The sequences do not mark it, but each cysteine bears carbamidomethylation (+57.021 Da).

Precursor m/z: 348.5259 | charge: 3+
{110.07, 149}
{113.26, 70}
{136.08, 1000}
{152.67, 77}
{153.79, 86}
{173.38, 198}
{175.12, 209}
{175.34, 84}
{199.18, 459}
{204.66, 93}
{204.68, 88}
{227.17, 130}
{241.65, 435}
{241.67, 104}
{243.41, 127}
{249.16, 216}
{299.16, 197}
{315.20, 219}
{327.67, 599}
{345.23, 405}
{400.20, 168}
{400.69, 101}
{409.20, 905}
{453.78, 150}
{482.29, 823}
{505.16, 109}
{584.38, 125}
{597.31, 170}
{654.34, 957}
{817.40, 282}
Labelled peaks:
136.08,imm Y
654.34,y6
409.20,y7²⁺
482.29,y4
327.67,y6²⁺
199.18,a2
241.65,y4²⁺
345.23,y3
817.40,y7
175.12,y1
299.16,y5²⁺
597.31,y5
110.07,imm H
227.17,b2
400.69,y7-NH3²⁺
Call: LLYGN[+0.9840]HGLR
Probability: 99%
Modified residues: deamidation on N5 | Monoisotopic mass: 1042.5560 Da | Error: -0.1 ppm | Intensity explained: 78% | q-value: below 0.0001 | Protein: Endo-beta-1,6-galactanase-like domain-containing protein (FEAC_11980, A0A0D8FXS2) | Protein positions: 100-108 | Organism: Ferrimicrobium acidiphilum | Neutral mass: 1042.556 Da | Residues whose order the peaks leave open: G7-L8

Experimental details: The biological source of the sample is Ferrimicrobium acidiphilum DSM 19497. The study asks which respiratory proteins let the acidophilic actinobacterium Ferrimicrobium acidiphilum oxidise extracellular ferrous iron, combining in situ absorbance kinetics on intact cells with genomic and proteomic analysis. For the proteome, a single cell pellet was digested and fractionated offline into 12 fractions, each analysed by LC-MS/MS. Sample conditions: strain: DSM 19497; material: cells. Digestion: trypsin. The measurements used Orbitrap Fusion as the mass spectrometer and HCD for fragmentation.